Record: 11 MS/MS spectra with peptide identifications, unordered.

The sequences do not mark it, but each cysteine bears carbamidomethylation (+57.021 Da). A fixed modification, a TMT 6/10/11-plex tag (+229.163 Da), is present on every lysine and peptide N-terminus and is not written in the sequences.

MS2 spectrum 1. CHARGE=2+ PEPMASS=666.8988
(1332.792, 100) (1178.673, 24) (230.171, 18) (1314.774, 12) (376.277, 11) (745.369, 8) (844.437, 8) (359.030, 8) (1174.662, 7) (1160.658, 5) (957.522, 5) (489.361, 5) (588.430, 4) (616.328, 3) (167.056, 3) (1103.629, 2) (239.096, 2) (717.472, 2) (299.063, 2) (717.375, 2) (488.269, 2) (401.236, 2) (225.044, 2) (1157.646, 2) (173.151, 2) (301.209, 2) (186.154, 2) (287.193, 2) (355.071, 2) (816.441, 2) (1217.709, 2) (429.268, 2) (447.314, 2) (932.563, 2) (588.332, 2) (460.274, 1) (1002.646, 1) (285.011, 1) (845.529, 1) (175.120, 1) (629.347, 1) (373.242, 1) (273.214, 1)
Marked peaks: 376.277 (y1), 489.361 (y2), 588.430 (y3), 717.472 (y4), 845.529 (y5), 932.563 (y6), 287.193 (b1), 401.236 (b2), 488.269 (b3), 616.328 (b4), 745.369 (b5), 844.437 (b6), 957.522 (b7), 373.242 (a2), 460.274 (a3), 588.332 (a4), 717.375 (a5), 816.441 (a6), 1332.792 (precursor), 230.171 (intact tag)
Candidates:
  GNSQEVIK, probability 0.99
Protein match: Sulfur oxidation c-type cytochrome SoxX (soxX, Q0K5U8)

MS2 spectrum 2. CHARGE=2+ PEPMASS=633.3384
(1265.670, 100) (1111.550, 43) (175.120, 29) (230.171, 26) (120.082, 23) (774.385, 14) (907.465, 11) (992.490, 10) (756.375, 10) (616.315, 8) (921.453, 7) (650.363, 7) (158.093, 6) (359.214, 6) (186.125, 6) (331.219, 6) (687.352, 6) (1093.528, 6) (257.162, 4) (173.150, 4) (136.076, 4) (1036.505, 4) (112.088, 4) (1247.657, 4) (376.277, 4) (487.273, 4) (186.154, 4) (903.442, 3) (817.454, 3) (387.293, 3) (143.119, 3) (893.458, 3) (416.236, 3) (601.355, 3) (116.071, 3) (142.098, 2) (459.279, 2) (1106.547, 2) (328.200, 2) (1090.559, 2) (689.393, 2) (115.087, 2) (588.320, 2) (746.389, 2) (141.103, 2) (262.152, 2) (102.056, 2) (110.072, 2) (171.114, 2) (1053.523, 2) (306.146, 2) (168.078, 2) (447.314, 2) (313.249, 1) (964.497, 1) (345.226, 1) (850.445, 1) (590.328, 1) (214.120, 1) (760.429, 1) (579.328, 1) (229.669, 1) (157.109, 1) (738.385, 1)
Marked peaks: 175.120 (y1), 345.226 (y3), 579.328 (y5), 650.363 (y6), 850.445 (y8), 907.465 (y9), 359.214 (b1), 416.236 (b2), 487.273 (b3), 616.315 (b4), 687.352 (b5), 774.385 (b6), 921.453 (b7), 992.490 (b8), 157.109 (y1-H2O), 158.093 (y1-NH3), 257.162 (y2-NH3), 328.200 (y3-NH3), 756.375 (b6-H2O), 903.442 (b7-H2O), 331.219 (a1), 459.279 (a3), 588.320 (a4), 746.389 (a6), 893.458 (a7), 964.497 (a8), 1265.670 (precursor), 306.146 (int. ASF), 102.056 (imm. E), 112.088 (imm. R-NH3), 120.082 (imm. F), 230.171 (intact tag)
Candidates:
  EGAEASFAVR, probability 0.99
Protein match: Phosphoenolpyruvate synthase (ppsA, Q0KA33)

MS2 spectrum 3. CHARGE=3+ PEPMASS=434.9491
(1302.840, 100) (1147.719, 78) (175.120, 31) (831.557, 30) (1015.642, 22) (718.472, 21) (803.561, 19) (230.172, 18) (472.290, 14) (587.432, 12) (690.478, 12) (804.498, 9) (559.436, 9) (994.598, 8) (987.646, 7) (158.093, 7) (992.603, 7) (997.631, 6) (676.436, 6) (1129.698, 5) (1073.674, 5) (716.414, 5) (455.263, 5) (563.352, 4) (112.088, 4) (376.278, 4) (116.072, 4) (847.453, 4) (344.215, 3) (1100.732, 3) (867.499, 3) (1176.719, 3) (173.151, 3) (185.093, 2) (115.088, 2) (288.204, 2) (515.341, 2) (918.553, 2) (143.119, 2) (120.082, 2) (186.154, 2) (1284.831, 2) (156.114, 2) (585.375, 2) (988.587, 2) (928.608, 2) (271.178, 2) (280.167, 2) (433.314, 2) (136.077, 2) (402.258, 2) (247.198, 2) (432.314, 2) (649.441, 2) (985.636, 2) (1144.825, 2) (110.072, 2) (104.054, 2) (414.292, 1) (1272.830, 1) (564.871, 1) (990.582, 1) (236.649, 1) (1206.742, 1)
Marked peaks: 175.120 (y1), 288.204 (y2), 472.290 (y4), 236.649 (y4(2+)), 585.375 (y5), 716.414 (y6), 587.432 (b1), 718.472 (b2), 831.557 (b3), 928.608 (b4), 1015.642 (b5), 564.871 (b6(2+)), 158.093 (y1-NH3), 271.178 (y2-NH3), 455.263 (y4-NH3), 997.631 (b5-H2O), 559.436 (a1), 690.478 (a2), 803.561 (a3), 987.646 (a5), 1302.840 (precursor), 104.054 (imm. M), 112.088 (imm. R-NH3), 230.172 (intact tag)
Candidates:
  KMIPSLR, probability 0.99
Protein match: AMP nucleosidase (H16_A2742, Q0K850)

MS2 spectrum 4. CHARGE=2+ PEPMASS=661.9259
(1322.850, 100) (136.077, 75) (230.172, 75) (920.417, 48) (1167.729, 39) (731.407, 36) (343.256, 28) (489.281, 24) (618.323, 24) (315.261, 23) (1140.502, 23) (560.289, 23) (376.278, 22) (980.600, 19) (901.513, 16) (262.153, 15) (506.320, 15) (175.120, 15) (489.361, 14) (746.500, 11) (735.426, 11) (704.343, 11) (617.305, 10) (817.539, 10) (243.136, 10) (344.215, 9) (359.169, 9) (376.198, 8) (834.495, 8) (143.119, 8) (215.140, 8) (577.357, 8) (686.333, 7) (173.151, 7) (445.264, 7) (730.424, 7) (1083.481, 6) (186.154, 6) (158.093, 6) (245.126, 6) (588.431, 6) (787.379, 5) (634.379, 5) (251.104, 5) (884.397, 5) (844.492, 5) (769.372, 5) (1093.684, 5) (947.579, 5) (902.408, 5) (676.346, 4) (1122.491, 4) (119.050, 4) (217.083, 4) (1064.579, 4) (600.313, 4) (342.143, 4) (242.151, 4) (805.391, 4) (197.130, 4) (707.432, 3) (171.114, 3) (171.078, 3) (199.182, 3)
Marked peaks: 376.278 (y1), 489.361 (y2), 588.431 (y3), 746.500 (y5), 817.539 (y6), 980.600 (y7), 343.256 (b1), 506.320 (b2), 577.357 (b3), 634.379 (b4), 735.426 (b5), 834.495 (b6), 947.579 (b7), 315.261 (a1), 707.432 (a5), 1322.850 (precursor), 136.077 (imm. Y), 230.172 (intact tag)
Candidates:
  IYAGTVLK, probability 0.99
Protein match: Polyribonucleotide nucleotidyltransferase (pnp, Q0KCT4)

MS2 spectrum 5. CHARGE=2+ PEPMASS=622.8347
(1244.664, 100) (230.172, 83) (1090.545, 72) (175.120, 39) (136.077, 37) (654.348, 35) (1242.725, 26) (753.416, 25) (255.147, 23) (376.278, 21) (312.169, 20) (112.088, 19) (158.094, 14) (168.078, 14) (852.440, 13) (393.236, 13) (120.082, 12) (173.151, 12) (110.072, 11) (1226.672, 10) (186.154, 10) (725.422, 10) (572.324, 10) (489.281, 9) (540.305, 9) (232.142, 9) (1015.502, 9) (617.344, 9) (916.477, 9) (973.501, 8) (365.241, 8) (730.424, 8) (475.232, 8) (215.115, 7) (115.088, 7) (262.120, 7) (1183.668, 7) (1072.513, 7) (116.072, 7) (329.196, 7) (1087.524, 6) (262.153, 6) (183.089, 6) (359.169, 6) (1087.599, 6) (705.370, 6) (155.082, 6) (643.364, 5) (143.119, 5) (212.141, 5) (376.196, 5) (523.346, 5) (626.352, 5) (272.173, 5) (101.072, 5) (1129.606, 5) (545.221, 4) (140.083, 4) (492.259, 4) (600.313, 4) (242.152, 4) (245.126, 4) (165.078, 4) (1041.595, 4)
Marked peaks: 175.120 (y1), 272.173 (y2), 329.196 (y3), 492.259 (y4), 705.370 (y6), 852.440 (y7), 393.236 (b1), 540.305 (b2), 654.348 (b3), 753.416 (b4), 916.477 (b5), 973.501 (b6), 158.094 (y1-NH3), 255.147 (y2-NH3), 312.169 (y3-NH3), 475.232 (y4-NH3), 365.241 (a1), 626.352 (a3), 725.422 (a4), 1244.664 (precursor), 112.088 (imm. R-NH3), 120.082 (imm. F), 136.077 (imm. Y), 230.172 (intact tag)
Candidates:
  YFNVYGPR, probability 0.99
Protein match: ADP-L-glycero-D-manno-heptose-6-epimerase (hldD, Q0KDH0)

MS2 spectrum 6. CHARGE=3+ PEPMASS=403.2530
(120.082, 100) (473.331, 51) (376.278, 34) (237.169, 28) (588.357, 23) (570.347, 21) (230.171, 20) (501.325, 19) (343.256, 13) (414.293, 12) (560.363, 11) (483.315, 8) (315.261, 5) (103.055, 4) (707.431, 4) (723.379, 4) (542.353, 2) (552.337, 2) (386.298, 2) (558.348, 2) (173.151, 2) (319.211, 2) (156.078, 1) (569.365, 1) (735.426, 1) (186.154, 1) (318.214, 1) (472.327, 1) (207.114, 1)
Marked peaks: 376.278 (y1), 473.331 (y2), 237.169 (y2(2+)), 707.431 (y4), 343.256 (b1), 414.293 (b2), 501.325 (b3), 588.357 (b4), 735.426 (b5), 483.315 (b3-H2O), 570.347 (b4-H2O), 315.261 (a1), 386.298 (a2), 560.363 (a4), 120.082 (imm. F), 230.171 (intact tag)
Candidates:
  LASSFPK, probability 0.99
Protein match: ABC transporter substrate-binding protein (H16_A3688, Q0K5H6)

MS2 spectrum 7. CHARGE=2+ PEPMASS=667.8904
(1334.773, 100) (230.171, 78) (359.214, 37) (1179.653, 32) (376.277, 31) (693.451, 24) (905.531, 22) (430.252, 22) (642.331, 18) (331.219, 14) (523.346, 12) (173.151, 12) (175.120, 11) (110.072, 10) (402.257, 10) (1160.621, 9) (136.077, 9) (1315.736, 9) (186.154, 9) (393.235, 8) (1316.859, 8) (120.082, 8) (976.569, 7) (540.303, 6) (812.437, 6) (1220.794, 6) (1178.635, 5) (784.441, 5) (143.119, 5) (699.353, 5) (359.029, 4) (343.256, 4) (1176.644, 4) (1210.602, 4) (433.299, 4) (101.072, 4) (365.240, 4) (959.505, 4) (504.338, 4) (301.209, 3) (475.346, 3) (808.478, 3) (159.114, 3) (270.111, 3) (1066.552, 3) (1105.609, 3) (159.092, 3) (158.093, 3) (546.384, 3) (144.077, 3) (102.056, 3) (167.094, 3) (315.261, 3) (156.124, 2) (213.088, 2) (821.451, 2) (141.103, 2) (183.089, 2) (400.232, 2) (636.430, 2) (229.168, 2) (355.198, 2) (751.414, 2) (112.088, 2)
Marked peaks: 376.277 (y1), 523.346 (y2), 636.430 (y3), 693.451 (y4), 808.478 (y5), 905.531 (y6), 976.569 (y7), 359.214 (b1), 430.252 (b2), 642.331 (b4), 699.353 (b5), 812.437 (b6), 959.505 (b7), 331.219 (a1), 402.257 (a2), 784.441 (a6), 1334.773 (precursor), 270.111 (int. PDG), 102.056 (imm. E), 120.082 (imm. F), 230.171 (intact tag)
Candidates:
  EAPDGLFK, probability 0.99
Protein match: 3-isopropylmalate dehydrogenase (leuB3, Q0K8H0)

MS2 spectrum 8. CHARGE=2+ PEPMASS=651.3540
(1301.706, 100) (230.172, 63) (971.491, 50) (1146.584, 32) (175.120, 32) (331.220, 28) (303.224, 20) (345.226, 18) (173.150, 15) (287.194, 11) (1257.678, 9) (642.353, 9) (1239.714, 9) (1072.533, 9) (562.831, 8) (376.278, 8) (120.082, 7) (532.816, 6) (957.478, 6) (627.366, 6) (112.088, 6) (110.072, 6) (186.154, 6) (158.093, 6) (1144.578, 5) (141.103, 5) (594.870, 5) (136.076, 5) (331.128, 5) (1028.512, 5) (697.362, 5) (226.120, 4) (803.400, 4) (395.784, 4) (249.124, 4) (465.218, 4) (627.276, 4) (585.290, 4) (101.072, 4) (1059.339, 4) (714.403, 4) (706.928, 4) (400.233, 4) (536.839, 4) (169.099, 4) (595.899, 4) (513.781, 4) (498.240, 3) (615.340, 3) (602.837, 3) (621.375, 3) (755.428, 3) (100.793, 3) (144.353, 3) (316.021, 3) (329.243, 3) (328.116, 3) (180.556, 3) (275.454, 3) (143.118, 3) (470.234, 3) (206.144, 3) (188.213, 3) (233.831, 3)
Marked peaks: 175.120 (y1), 345.226 (y3), 803.400 (y8), 971.491 (y10), 331.220 (b1), 627.366 (b5), 714.403 (b6), 957.478 (b8), 1028.512 (b9), 158.093 (y1-NH3), 303.224 (a1), 642.353 (precursor-H2O(2+)), 1301.706 (precursor), 226.120 (int. PAG), 331.128 (int. SQD), 101.072 (imm. Q), 112.088 (imm. R-NH3), 230.172 (intact tag)
Candidates:
  TPAGASQDAVR, probability 0.99
Protein match: LysR family transcriptional regulator (H16_B0578, Q0K3P9)

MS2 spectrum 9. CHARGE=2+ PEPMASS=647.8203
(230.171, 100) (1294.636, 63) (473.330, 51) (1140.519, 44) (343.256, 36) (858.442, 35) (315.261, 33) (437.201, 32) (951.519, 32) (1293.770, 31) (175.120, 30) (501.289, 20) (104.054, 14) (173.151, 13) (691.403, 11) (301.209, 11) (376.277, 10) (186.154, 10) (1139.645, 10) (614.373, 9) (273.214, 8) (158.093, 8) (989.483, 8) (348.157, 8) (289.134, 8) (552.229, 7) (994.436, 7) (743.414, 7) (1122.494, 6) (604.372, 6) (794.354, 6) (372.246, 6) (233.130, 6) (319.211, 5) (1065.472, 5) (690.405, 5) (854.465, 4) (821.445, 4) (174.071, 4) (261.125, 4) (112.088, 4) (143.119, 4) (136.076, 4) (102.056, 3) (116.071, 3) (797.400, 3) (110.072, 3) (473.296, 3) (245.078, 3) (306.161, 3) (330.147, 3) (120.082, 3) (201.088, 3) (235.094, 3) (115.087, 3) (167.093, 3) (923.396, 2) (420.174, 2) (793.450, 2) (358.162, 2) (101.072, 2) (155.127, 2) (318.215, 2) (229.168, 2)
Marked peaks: 175.120 (y1), 306.161 (y2), 437.201 (y3), 552.229 (y4), 794.354 (y6), 923.396 (y7), 994.436 (y8), 301.209 (b1), 372.246 (b2), 501.289 (b3), 614.373 (b4), 743.414 (b5), 858.442 (b6), 989.483 (b7), 158.093 (y1-NH3), 289.134 (y2-NH3), 420.174 (y3-NH3), 273.214 (a1), 473.296 (a3), 1294.636 (precursor), 358.162 (int. IED), 102.056 (imm. E), 104.054 (imm. M), 112.088 (imm. R-NH3), 230.171 (intact tag)
Candidates:
  AAEIEDMMR, probability 0.99
Protein match: D-beta-hydroxybutyrate dehydrogenase (hbdH1, Q9X6U2)

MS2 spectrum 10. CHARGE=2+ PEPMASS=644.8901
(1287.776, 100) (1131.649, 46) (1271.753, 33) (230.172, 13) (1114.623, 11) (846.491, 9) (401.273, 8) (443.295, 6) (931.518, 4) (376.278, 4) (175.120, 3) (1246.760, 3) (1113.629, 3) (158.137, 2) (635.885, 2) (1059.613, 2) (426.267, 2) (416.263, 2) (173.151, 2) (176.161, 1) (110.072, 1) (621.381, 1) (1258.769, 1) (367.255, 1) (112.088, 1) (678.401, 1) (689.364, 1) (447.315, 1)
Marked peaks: 376.278 (y1), 447.315 (y2), 621.381 (y4), 678.401 (y5), 846.491 (y7), 443.295 (b2), 426.267 (b2-NH3), 635.885 (precursor-H2O(2+)), 112.088 (imm. R-NH3), 230.172 (intact tag)
Candidates:
  GRPAGSSAK, probability 0.90
Protein match: H-NS histone family protein (H16_B2256, Q0JYY6)

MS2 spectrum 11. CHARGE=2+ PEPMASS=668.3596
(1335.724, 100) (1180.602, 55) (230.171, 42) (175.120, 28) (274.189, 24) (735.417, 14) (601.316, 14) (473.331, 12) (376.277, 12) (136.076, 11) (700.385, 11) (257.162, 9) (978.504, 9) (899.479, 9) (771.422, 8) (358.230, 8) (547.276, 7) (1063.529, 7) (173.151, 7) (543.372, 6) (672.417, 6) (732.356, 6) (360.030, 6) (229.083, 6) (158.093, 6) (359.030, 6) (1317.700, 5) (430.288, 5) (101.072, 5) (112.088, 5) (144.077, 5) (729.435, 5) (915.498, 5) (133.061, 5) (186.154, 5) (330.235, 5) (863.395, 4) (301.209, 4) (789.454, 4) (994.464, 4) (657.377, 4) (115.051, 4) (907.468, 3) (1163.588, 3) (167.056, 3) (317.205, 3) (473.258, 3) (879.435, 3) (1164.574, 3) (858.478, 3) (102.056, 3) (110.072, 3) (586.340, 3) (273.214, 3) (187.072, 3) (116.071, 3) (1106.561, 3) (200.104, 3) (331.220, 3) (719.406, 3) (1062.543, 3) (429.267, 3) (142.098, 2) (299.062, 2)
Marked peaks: 175.120 (y1), 274.189 (y2), 735.417 (y6), 907.468 (y8), 978.504 (y9), 358.230 (b1), 429.267 (b2), 601.316 (b4), 700.385 (b5), 771.422 (b6), 899.479 (b7), 1062.543 (b8), 158.093 (y1-NH3), 257.162 (y2-NH3), 330.235 (a1), 1335.724 (precursor), 101.072 (imm. Q), 112.088 (imm. R-NH3), 136.076 (imm. Y), 230.171 (intact tag)
Candidates:
  QAGDVAQYVR, probability 0.90
Protein match: Cbb3-type cytochrome c oxidase subunit (ccoP, Q0K9A9)

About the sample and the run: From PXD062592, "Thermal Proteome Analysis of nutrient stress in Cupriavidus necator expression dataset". The origin of the sample is Cupriavidus necator H16. For digestion, trypsin was used. MS instrument: Q Exactive. Fragments with a clear isotope pattern were recalculated as singly charged ions.